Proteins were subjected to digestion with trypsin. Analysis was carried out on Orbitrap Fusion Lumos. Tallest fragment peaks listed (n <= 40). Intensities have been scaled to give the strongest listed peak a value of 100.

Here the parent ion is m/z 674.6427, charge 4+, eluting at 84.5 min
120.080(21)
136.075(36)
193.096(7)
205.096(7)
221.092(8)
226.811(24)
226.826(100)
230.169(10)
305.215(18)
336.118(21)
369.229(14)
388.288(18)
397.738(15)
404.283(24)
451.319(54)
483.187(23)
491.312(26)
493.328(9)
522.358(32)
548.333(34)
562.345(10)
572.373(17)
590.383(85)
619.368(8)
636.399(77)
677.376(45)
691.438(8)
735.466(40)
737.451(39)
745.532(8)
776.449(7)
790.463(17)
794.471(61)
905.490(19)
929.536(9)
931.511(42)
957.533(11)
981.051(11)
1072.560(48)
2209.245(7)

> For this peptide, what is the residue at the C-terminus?
Residue: lysine (K).

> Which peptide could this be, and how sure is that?
1. (tmtpro)-VSVFGYDLEK(tmtpro)DVVNAK(tmtpro) | 0.99

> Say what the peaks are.
120.080 (F immonium), 136.075 (Y immonium), 193.096 (internal-GY-CO), 205.096 (internal-FG), 221.092 (internal-GY), 305.215 (tag ion), 336.118 (internal-GYD), 404.283 (b1), 451.319 (y1), 483.187 (internal-FGYD), 491.312 (b2), 522.358 (y2), 548.333 (internal-K(tmtpro)D), 572.373 (b3-H2O), 590.383 (b3), 619.368 (y3-NH3), 636.399 (y3), 677.376 (internal-EK(tmtpro)D), 691.438 (y7^2+), 735.466 (y4), 737.451 (b4), 776.449 (internal-EK(tmtpro)DV), 790.463 (internal-DLEK(tmtpro)), 794.471 (b5), 929.536 (a6), 931.511 (b11^2+), 957.533 (b6), 981.051 (b12^2+), 1072.560 (b7)

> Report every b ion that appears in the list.
b1, b2, b3, b4, b5, b6, b7, b11 and b12.